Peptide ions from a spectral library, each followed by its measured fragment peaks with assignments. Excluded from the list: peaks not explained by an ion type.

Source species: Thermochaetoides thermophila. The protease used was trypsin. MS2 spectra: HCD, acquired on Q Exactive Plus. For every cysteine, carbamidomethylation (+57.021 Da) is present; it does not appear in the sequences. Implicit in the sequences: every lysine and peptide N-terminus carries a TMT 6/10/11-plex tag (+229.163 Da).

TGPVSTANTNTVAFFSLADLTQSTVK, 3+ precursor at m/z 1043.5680
120.080 (236) immonium F
201.123 (71) int TV
216.097 (74) int NT
219.112 (73) int AF
230.170 (326) intact tag
376.275 (1000) y1
475.343 (373) y2
576.389 (371) y3
584.360 (287) b4
663.423 (718) y4
671.389 (175) b5
772.435 (162) b6
774.452 (113) y5-NH3
791.481 (529) y5
843.477 (394) b7
892.529 (956) y6
957.518 (412) b8
1005.614 (243) y7
1058.562 (286) b9
1120.639 (695) y8
1172.605 (214) b10
1174.650 (83) y9-NH3
1191.676 (669) y9
1229.646 (76) y21 2+
1255.641 (120) b11-H2O
1273.660 (244) b11
1304.757 (119) y10
1354.715 (79) b12-H2O
1372.724 (382) b12
1391.792 (322) y11
1443.758 (382) b13
1538.849 (149) y12
1590.825 (125) b14
Assignment confidence: 0.99

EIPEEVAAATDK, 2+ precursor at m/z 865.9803
230.170 (524) intact tag
331.216 (135) a1
359.212 (754) b1
376.274 (502) y1
444.301 (265) a2
472.295 (803) b2
491.302 (76) y2
592.348 (161) y3
630.339 (79) y10 2+
663.388 (151) y4
698.391 (90) b4
734.424 (194) y5
805.460 (244) y6
827.433 (203) b5
856.975 (138) prec-H2O 2+
904.528 (132) y7
926.502 (146) b6
997.543 (121) b7
1033.574 (120) y8
1068.580 (105) b8
1139.619 (73) b9
1162.613 (64) y9
1241.651 (64) y10-H2O
1259.665 (1000) y10
1355.683 (178) b11
1372.753 (110) y11
Assignment confidence: 0.99